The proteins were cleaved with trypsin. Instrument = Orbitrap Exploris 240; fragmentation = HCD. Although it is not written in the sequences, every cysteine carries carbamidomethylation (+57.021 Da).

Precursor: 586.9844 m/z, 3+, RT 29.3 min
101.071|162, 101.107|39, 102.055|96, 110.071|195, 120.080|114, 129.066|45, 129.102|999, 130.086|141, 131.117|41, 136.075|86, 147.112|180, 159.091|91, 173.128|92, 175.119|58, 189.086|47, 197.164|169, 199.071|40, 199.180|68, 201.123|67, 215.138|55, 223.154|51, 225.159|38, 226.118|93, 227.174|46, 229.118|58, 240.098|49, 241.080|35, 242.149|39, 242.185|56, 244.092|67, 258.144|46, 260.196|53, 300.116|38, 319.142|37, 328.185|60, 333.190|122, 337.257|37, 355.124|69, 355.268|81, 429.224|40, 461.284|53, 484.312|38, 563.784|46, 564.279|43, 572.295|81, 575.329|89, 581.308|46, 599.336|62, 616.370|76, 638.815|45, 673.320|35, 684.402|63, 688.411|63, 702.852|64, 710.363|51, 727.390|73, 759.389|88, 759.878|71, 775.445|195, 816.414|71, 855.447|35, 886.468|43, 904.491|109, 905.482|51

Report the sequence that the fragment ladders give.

Precursor neutral mass is 1757.931 Da (m/z 586.9844, charge state 3+).

From a start of water plus a proton (19.018), the y ions read from the C-terminal end:
y1 147.112: +128.094 = K
y2 333.190: +186.078 = W
y3 461.284: +128.094 = K
y4 575.329: +114.045 = N
y5 688.411: +113.082 = L/I
y6 775.445: +87.034 = S
y7 904.491: +129.046 = E
The last y ion falls 854.45 short of MH+, which corresponds to a stretch of undetermined residues

The b-ion series, read from the N-terminus, with a start of 1.007 (one proton):
b2 242.185: +241.178 = a mass that would fit K + L/I
b3 355.268: +113.083 = L/I
b4 484.312: +129.044 = E
b5 599.336: +115.024 = D
b6 727.390: +128.054 = Q
b7 855.447: +128.057 = Q

These steps get as far as [241.178 Da]LEDQQESLNKWK, leaving the gaps open. L stands for leucine or isoleucine, which have the same mass.

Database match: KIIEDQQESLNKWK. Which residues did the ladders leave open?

KI accounts for the 241.178 gap (calc. 241.179).
The whole peptide comes to 1757.931 Da, against 1757.931 measured.

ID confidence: 0.99
Matched peaks:
Q immonium 101.071
a1 101.107
E immonium 102.055
y1-H2O 129.102
y1-NH3 130.086
y1 147.112
W immonium 159.091
b2-NH3 225.159
b2 242.185
y2 333.190
b3-H2O 337.257
b3 355.268
internal NKW 429.224
y3 461.284
b4 484.312
y9-NH3++ 572.295
y4 575.329
p-NH3+++ 581.308
b5 599.336
y5 688.411
b6-NH3 710.363
b6 727.390
y12++ 759.389
y6 775.445
b7 855.447
y7-H2O 886.468
y7 904.491